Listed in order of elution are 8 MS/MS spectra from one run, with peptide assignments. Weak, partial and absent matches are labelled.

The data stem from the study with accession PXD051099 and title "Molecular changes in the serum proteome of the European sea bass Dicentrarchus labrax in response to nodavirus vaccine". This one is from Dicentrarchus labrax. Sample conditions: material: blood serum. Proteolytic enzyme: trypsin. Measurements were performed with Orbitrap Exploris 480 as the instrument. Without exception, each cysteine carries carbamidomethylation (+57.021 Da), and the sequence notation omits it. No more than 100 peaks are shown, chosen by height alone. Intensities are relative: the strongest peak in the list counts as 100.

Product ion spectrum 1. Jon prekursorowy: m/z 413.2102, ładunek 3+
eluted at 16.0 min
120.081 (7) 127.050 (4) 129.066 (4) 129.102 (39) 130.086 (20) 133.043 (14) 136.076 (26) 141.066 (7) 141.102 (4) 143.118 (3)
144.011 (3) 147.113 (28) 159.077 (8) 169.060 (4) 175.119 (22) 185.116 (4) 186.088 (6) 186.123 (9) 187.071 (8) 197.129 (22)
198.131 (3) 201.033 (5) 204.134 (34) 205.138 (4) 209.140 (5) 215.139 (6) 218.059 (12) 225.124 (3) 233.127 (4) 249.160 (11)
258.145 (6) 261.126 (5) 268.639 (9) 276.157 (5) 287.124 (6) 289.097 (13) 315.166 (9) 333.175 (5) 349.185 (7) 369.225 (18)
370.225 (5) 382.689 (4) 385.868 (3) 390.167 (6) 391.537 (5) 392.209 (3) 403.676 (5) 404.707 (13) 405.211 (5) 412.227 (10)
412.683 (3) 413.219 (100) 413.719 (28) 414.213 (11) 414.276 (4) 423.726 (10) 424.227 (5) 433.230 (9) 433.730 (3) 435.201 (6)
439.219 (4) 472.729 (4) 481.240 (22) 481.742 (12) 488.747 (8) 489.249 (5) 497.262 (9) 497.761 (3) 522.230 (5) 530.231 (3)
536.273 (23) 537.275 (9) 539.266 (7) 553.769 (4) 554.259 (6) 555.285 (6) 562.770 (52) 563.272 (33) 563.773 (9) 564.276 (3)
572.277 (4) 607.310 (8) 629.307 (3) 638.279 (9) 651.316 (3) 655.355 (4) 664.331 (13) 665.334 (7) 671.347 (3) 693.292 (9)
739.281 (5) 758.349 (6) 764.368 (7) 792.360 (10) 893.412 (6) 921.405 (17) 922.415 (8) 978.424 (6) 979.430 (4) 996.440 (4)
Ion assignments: 147.11 y_1; 204.13 y_2; 333.18 y_3; 423.73 y_8 2+; 481.24 y_9 2+; 562.77 y_10 2+; 129.10 y_1-H2O; 130.09 y_1-NH3; 186.12 y_2-H2O; 315.17 y_3-H2O; 472.73 y_9-NH3 2+; 553.77 y_10-H2O 2+; 554.26 y_10-NH3 2+; 249.16 a_2; 435.20 int(YDR); 136.08 imm(Y); 205.14 y_2 isotope; 424.23 y_8 2+ isotope; 481.74 y_9 2+ isotope; 563.27 y_10 2+ isotope; 563.77 y_10 2+ 2nd isotope; 564.28 y_10 2+ 3rd isotope
Proposed sequence: IYDRGSNVEGK (prob. 95%)
Likely interfering peptide: CGAPYEK, 2+, precursor 412.68. Ions: 218.06 b_2; 276.16 y_2; 289.10 b_3; 439.22 y_3; 536.27 y_4; 607.31 y_5; 664.33 y_6

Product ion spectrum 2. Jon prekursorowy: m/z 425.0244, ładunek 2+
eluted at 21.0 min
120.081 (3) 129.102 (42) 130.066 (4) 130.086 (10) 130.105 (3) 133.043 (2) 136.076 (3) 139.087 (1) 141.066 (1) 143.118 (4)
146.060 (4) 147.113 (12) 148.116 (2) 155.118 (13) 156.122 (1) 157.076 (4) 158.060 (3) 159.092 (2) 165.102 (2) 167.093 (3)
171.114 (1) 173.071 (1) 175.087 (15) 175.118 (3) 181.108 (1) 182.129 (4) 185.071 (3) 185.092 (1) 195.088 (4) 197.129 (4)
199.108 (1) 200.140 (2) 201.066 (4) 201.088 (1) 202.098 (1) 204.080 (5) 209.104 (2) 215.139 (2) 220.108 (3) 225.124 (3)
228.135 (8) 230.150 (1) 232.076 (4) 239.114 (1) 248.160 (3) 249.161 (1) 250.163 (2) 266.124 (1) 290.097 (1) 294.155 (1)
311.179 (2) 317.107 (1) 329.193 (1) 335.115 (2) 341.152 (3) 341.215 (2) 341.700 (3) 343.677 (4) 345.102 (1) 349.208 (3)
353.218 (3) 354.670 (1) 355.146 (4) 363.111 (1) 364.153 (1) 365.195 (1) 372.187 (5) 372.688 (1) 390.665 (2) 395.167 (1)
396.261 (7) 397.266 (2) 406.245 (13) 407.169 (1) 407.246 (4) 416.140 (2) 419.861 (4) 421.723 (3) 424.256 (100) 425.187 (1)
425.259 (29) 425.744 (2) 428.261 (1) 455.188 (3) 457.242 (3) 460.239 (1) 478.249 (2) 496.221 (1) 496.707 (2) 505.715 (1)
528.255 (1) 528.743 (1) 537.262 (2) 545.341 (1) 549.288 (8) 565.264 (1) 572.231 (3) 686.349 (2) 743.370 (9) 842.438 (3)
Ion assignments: no assignments
Proposed sequence: no peptide assigned

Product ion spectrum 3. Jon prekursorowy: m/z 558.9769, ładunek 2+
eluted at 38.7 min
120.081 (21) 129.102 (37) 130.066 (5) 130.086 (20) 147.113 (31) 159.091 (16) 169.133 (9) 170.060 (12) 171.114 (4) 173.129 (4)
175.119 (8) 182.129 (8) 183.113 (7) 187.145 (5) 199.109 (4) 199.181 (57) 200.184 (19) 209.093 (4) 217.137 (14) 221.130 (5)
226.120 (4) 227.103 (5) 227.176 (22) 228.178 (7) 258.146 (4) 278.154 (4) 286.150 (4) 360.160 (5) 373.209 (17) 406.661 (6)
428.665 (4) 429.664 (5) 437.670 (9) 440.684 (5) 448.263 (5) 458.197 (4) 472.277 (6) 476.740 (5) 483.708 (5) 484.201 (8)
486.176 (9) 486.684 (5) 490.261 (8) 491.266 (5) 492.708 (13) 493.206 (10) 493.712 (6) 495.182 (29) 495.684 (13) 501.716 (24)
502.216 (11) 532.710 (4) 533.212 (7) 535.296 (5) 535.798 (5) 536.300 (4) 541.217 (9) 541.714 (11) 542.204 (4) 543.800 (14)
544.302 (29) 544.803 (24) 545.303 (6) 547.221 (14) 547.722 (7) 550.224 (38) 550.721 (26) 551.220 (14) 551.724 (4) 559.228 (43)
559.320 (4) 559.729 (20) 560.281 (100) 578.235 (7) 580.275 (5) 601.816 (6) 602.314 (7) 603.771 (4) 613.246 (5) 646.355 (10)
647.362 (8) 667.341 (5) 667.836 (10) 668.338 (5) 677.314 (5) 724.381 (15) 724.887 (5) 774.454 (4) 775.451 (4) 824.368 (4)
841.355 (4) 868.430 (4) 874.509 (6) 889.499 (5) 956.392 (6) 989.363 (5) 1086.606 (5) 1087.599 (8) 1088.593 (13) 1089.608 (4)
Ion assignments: no assignments
Proposed sequence: no reliable match

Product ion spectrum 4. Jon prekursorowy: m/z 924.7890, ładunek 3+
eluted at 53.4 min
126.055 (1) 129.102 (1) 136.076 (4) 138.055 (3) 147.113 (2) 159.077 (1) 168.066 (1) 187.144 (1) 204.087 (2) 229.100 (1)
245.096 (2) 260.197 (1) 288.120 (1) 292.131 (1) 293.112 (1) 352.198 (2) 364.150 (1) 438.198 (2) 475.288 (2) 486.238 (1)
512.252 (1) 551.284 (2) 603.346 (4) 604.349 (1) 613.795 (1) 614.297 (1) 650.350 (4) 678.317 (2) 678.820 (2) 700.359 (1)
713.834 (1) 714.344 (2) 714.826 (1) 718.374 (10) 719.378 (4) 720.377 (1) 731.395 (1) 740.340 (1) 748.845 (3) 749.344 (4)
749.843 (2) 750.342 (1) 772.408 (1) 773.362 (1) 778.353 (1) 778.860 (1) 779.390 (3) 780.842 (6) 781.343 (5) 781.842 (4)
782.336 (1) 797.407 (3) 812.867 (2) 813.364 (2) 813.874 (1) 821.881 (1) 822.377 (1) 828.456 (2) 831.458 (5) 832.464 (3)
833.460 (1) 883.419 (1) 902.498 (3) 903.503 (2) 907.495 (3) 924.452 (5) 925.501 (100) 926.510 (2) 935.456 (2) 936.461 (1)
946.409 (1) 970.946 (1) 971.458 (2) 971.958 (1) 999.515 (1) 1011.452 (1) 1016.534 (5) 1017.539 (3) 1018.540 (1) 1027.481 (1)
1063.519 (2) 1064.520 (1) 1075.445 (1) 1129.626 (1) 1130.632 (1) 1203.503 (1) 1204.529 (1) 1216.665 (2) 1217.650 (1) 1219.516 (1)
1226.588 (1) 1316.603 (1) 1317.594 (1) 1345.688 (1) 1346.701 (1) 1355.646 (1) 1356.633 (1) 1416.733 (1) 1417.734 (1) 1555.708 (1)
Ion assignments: 147.11 y_1; 946.41 b_10; 1355.65 b_14; 129.10 y_1-H2O; 700.36 y_13-H2O 2+; 136.08 imm(Y)
Proposed sequence: EDVGTTTNGALAPQAQPAVPLQYGDMK (prob. 25%); anything else (prob. 75%)
Likely interfering peptide: TGEPM[Oxidation]LQESM[Oxidation]AEFSMK, 2+, precursor 924.40. Ions: 159.08 b_2; 288.12 b_3; 512.25 y_4; 1075.45 y_9; 1203.50 y_10

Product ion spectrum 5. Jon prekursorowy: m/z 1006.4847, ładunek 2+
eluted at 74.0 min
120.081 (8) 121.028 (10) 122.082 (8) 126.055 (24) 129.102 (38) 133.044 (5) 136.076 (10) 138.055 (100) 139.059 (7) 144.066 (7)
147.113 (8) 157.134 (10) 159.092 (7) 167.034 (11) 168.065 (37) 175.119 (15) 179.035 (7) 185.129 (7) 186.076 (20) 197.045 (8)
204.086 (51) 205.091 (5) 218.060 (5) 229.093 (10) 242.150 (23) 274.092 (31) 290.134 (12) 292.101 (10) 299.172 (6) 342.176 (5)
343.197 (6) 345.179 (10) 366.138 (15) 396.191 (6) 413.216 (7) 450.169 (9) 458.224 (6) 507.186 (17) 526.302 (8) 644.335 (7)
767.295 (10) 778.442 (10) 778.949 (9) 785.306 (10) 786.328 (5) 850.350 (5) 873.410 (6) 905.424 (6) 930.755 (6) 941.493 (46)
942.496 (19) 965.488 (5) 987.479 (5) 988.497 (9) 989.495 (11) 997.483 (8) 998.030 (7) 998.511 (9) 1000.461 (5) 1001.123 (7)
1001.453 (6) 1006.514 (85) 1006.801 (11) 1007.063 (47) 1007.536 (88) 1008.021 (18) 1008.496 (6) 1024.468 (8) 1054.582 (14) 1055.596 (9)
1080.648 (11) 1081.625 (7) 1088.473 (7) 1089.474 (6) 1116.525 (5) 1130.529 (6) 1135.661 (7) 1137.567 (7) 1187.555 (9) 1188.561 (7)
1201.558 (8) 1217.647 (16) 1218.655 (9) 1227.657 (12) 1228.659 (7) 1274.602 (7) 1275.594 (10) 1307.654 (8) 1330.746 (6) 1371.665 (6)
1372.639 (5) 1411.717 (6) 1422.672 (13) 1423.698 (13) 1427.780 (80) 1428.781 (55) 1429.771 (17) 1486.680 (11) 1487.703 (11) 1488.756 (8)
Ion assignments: no assignments
Proposed sequence: unassigned

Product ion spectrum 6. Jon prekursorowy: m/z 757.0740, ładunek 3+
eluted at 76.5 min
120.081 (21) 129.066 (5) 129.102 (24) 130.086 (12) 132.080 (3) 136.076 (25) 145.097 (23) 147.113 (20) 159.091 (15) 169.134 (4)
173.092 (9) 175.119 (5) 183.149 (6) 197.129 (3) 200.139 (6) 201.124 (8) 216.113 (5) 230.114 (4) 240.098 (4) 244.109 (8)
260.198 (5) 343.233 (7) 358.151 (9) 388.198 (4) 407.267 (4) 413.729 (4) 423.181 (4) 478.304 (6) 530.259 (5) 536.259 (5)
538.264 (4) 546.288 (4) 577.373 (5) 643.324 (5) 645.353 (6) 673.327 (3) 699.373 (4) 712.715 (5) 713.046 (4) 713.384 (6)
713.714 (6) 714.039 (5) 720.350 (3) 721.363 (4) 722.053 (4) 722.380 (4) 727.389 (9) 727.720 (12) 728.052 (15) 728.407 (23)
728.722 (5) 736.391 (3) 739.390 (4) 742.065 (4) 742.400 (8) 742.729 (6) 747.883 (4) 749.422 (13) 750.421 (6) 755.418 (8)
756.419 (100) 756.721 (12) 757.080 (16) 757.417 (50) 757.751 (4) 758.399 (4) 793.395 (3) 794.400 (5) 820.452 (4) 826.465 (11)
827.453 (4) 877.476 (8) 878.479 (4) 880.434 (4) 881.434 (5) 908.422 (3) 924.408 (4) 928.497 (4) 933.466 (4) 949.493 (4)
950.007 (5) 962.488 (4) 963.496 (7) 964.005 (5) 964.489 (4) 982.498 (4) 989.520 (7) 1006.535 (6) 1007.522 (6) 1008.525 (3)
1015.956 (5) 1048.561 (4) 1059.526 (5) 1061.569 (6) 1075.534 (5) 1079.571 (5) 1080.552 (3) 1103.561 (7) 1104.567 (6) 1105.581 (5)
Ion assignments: no assignments
Proposed sequence: none found

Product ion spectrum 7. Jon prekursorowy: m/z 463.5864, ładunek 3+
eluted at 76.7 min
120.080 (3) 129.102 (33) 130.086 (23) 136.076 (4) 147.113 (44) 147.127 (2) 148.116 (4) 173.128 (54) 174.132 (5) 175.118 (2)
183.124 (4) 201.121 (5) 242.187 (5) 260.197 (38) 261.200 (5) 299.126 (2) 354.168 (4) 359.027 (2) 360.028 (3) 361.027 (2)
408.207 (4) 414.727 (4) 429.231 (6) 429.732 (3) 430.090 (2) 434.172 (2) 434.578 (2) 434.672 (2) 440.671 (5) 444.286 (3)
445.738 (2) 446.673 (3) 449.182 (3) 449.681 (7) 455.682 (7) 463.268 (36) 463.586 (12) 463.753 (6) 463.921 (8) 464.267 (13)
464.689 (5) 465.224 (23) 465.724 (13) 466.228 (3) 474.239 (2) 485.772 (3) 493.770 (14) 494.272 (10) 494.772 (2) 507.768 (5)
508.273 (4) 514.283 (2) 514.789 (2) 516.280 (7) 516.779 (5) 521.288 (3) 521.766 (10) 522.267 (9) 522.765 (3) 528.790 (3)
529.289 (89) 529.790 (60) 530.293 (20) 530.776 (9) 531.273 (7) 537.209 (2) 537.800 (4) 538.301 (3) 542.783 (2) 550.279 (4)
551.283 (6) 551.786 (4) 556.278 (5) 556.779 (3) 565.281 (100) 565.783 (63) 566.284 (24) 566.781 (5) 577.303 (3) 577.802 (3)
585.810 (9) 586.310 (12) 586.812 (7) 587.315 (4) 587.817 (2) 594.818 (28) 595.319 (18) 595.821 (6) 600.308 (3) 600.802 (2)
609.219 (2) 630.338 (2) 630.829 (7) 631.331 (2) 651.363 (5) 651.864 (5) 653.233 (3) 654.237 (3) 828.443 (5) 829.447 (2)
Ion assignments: no assignments
Proposed sequence: none found

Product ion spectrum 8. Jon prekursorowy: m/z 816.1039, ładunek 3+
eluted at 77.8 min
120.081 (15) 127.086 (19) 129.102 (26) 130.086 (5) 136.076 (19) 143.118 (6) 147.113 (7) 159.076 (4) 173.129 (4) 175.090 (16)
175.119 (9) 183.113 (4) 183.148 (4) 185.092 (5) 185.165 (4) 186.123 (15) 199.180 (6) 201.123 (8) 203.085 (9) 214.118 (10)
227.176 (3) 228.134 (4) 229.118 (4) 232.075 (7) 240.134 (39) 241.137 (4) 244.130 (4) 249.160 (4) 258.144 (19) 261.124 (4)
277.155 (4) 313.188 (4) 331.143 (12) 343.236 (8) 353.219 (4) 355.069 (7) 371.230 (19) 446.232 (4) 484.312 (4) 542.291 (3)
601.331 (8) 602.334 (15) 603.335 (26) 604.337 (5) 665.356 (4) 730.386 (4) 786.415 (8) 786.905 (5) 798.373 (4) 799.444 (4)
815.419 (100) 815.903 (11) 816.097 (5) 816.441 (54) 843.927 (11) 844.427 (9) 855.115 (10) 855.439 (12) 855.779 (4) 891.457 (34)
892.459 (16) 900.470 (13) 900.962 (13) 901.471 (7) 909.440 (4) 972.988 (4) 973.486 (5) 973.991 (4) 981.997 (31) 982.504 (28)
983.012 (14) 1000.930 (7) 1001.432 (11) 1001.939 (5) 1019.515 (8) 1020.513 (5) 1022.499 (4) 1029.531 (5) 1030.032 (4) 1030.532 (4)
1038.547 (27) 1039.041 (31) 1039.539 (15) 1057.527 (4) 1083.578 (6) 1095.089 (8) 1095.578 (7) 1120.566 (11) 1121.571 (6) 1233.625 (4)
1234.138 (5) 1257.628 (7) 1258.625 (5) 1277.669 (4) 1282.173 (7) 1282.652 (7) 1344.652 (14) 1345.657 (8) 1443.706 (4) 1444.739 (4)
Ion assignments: no assignments
Proposed sequence: unknown